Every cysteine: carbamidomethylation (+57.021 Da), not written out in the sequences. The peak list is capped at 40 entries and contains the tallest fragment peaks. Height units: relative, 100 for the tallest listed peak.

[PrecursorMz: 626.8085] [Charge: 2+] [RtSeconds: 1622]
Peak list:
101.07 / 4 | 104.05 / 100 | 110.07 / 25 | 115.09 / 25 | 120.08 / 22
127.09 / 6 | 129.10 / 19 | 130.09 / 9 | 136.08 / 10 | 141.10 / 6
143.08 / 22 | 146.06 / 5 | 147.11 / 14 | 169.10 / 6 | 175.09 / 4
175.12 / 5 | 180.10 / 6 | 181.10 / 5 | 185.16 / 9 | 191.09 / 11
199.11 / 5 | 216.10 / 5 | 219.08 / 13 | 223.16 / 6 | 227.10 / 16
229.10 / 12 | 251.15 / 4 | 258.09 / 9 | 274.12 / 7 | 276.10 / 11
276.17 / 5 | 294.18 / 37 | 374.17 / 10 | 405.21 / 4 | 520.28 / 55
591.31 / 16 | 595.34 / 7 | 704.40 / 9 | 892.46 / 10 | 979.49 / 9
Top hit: AAMSGMLAPEFK, probability 0.99
Modified residues: none
Elemental formula: C55H89N13O16S2
Monoisotopic mass: 1251.5992 Da
Precursor mass error: +2.6 ppm
Intensity explained: 80%
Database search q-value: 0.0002
Observed mass: 1251.602 Da
Residues whose order the peaks leave open: G5-M6, P9-E10
Peaks accounted for:
immonium M 104.05
a2 115.09
immonium F 120.08
y1-H2O 129.10
y1-NH3 130.09
AP-CO internal 141.10
b2 143.08
y1 147.11
AP internal 169.10
MS-CO internal 191.09
PE-CO internal 199.11
MS internal 219.08
PE internal 227.10
MSG-H2O internal 258.09
b3 274.12
MSG internal 276.10
y2-H2O 276.17
y2 294.18
PEF internal 374.17
y3-H2O 405.21
y4 520.28
y5 591.31
y6 704.40
y8 892.46
y9 979.49

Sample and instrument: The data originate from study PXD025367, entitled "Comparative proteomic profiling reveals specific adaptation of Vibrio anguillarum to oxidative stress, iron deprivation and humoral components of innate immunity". organism=Vibrio anguillarum. The proteins had been digested by trypsin. Fragment spectra were generated by HCD and measured on Q Exactive.